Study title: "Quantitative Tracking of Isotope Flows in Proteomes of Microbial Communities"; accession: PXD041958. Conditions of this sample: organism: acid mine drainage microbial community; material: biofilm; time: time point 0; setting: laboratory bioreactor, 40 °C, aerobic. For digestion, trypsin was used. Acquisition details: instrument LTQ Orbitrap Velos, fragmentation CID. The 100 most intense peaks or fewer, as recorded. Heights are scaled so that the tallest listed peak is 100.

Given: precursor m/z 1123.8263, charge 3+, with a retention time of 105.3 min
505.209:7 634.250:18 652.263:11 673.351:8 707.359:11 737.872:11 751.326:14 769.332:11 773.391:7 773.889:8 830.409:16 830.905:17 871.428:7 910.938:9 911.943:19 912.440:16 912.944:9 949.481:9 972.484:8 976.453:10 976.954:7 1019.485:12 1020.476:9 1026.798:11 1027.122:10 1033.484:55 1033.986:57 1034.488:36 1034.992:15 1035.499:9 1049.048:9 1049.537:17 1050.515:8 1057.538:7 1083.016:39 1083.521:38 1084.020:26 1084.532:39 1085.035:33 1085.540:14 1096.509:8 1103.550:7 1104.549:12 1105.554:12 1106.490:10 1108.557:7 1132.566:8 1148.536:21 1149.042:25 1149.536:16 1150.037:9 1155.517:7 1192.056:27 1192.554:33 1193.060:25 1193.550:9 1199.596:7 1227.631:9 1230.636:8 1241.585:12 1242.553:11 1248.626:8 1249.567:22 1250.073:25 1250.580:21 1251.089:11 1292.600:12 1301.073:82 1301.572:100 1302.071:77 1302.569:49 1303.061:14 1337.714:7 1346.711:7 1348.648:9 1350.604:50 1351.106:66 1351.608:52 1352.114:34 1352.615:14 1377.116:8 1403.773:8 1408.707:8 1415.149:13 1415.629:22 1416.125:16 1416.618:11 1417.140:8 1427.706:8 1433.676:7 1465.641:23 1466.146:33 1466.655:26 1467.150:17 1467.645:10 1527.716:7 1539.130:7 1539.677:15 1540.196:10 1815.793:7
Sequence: EYFTEVCDSMVNEYNAQ[+0.9840]DMRGDILAGLER - probable
PTMs: deamidation on Q17; Chemical formula: C142H217N37O52S3; Monoisotopic mass: 3368.4635 Da; Precursor error: -1.9 ppm; Explained intensity: 68%; Bonds covered: 14 of 28; Measured neutral mass: 3368.457 Da; Residues whose order the peaks leave open: E1-F3, T4-E5, D18-R29
Fragment annotation: b5-H2O+ = 652.26, y12++ = 673.35, y13++ = 737.87, b6-H2O+ = 751.33, b6+ = 769.33, y14++ = 773.39, y14++ iso1 = 773.89, y15++ = 830.41, y15++ iso1 = 830.91, y16++ = 911.94, y16++ iso1 = 912.44, y16++ iso2 = 912.94, y17++ = 976.45, y17++ iso1 = 976.95, y18++ = 1033.48, y18++ iso1 = 1033.99, y18++ iso2 = 1034.49, y18++ iso3 = 1034.99, y19++ = 1083.02, y19++ iso1 = 1083.52, y19++ iso2 = 1084.02, y20++ = 1148.54, y20++ iso1 = 1149.04, y20++ iso2 = 1149.54, y20++ iso3 = 1150.04, y21++ = 1192.06, y21++ iso1 = 1192.55, y21++ iso2 = 1193.06, y22++ = 1249.57, y22++ iso1 = 1250.07, y22++ iso2 = 1250.58, y22++ iso3 = 1251.09, y23++ = 1301.07, y23++ iso1 = 1301.57, y23++ iso2 = 1302.07, y23++ iso3 = 1302.57, y24++ = 1350.60, y24++ iso1 = 1351.11, y24++ iso2 = 1351.61, y24++ iso3 = 1352.11, y26++ = 1465.64, y26++ iso1 = 1466.15, y26++ iso2 = 1466.66, y26++ iso3 = 1467.15